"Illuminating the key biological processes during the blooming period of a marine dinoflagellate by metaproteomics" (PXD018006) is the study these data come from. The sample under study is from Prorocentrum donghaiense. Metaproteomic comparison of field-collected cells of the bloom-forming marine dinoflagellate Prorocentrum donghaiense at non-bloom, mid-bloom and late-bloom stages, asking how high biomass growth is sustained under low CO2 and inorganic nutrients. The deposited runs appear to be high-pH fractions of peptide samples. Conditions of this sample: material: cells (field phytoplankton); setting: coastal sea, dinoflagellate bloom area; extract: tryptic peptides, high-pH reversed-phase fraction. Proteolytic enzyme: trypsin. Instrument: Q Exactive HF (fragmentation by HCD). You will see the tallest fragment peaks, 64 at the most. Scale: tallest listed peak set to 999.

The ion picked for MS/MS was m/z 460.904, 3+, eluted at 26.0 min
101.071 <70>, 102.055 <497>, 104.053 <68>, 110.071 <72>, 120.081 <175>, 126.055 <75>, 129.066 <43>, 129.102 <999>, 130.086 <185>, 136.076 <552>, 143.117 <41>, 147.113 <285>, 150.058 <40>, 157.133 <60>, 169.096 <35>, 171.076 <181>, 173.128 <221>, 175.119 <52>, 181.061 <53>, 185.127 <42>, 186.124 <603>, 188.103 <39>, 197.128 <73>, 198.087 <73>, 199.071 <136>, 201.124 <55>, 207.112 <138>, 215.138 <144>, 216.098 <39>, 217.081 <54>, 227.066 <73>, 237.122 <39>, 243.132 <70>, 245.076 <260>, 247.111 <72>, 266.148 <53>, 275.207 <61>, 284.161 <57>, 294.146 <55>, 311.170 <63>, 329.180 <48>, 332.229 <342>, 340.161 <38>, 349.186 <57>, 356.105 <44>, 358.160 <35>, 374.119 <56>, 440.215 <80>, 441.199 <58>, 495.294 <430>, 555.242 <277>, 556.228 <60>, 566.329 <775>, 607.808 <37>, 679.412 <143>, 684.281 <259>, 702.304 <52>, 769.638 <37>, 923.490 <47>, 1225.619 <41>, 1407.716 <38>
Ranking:
  QSIEDEIAYGKK, 99%
Formula: C60H97N15O22; Bond coverage: 9 of 11; Precursor neutral mass: 1379.690 Da
Explained peaks:
129.10	y1-18
566.33	y5
186.12	int GK
136.08	imm(Y)
102.06	imm(E)
495.29	y4
332.23	y3
147.11	y1
555.24	b5-18
245.08	int ED
684.28	b6-18
173.13	int SI-28
130.09	y1-17
215.14	int IE-28
679.41	y6
199.07	b2-17
440.22	b4-18
227.07	int ED-18
198.09	b2-18
243.13	int IE
101.07	a1
311.17	b3-18
275.21	y2
157.13	int IA-28
556.23	b5-17
441.20	b4-17
349.19	int YGK
374.12	int EDE
201.12	int SI
217.08	int ED-28
329.18	b3
923.49	y8
185.13	int IA
216.10	b2
188.10	a2
358.16	int IED